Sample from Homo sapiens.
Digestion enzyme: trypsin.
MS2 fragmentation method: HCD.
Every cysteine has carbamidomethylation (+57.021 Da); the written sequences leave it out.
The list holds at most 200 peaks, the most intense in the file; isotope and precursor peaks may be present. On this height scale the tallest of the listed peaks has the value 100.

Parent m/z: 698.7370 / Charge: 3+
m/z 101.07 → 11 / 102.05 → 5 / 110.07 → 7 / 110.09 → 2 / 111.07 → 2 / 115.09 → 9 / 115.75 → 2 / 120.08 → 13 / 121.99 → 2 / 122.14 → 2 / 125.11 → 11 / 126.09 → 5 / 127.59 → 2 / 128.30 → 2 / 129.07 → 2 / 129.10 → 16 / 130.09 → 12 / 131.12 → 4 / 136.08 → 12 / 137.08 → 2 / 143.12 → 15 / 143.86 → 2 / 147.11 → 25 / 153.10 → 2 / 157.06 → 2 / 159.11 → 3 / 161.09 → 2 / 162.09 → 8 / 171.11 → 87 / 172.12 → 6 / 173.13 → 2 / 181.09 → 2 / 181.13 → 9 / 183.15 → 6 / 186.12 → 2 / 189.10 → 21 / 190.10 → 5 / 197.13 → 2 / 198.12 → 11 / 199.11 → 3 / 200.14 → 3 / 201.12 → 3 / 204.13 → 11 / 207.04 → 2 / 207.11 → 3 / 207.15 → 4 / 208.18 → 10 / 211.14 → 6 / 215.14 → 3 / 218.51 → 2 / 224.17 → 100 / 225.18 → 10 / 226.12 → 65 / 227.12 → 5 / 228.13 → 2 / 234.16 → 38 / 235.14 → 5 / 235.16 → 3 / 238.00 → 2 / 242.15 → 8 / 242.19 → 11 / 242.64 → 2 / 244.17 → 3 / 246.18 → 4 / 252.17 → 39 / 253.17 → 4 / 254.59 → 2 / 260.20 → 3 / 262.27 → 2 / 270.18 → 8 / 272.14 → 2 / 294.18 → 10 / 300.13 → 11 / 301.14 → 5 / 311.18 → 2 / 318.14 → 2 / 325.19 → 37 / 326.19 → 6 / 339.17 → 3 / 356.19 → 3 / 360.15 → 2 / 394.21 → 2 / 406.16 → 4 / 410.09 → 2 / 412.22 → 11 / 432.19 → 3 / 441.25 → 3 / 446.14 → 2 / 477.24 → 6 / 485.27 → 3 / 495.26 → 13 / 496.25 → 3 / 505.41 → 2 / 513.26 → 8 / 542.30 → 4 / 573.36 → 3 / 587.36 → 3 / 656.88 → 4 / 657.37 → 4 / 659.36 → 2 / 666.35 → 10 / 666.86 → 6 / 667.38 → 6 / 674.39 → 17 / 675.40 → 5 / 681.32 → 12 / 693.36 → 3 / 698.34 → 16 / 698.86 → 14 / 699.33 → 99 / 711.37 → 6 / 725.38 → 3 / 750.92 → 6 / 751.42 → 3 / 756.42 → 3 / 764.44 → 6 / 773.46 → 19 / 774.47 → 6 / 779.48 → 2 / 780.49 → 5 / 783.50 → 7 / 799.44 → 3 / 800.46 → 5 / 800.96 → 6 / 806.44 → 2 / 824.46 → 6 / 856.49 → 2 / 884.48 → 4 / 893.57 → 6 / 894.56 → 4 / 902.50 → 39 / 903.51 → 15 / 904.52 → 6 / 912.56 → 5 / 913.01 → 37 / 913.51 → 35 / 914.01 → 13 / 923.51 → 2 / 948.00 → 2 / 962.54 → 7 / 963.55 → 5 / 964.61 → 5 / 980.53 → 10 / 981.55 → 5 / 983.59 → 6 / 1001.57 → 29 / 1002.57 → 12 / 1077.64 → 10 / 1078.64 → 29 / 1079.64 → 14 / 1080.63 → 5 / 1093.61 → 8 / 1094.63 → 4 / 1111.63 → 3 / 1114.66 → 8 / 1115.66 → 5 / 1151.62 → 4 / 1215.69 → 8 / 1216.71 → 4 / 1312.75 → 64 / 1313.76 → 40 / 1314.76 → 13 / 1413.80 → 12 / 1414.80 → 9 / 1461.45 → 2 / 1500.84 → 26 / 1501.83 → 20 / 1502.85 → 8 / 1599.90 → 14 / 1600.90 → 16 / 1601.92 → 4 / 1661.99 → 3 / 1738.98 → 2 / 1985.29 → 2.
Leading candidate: [Acetyl]-KVPQVSTPTLVEVSRNLGK, 99%
Modified residues: acetylation on the N-terminus; Molecular formula: C92H160N26O29; Intensity explained: 54%; Species: Homo sapiens; Stretches of unproven order: P3-Q4, R15-N16
Peak identities: 147.11 = y1 +K, 204.13 = y2 +G, 159.11 = y3++ +L, 587.36 = y5 +RN, 294.18 = y5++, 674.39 = y6 +S, 773.46 = y7 +V, 902.50 = y8 +E, 1001.57 = y9 +V, 1114.66 = y10 +L, 1215.69 = y11 +T, 1312.75 = y12 +P, 656.88 = y12++, 1413.80 = y13 +T, 1500.84 = y14 +S, 750.92 = y14++, 1599.90 = y15 +V, 800.46 = y15++, 913.01 = y17++ +PQ, 962.54 = y18++ +V, 171.11 = b1 +[Acetyl]-K, 270.18 = b2 +V, 980.53 = b9, 1093.61 = b10 +L, 129.10 = y1-H2O, 130.09 = y1-NH3, 186.12 = y2-H2O, 657.37 = y6-NH3, 884.48 = y8-H2O, 252.17 = b2-H2O, 143.12 = a1, 242.19 = a2, 197.13 = int. VP, 198.12 = int. PQ-CO, 199.11 = int. TP, 200.14 = int. QV-CO, 215.14 = int. TL, 226.12 = int. PQ, 228.13 = int. QV, 325.19 = int. VPQ, 412.22 = int. PQVS, 101.07 = imm(Q), 102.05 = imm(E), 172.12 = b1 iso1, 227.12 = int. PQ iso1, 253.17 = b2-H2O iso1, 326.19 = int. VPQ iso1, 675.40 = y6 iso1, 751.42 = y14++ iso1, 774.47 = y7 iso1, 800.96 = y15++ iso1, 903.51 = y8 iso1, 904.52 = y8 iso2, 913.51 = y17++ iso1, 914.01 = y17++ iso2, 1002.57 = y9 iso1, 1115.66 = y10 iso1, 1313.76 = y12 iso1, 1314.76 = y12 iso2, 1414.80 = y13 iso1, 1501.83 = y14 iso1, 1600.90 = y15 iso1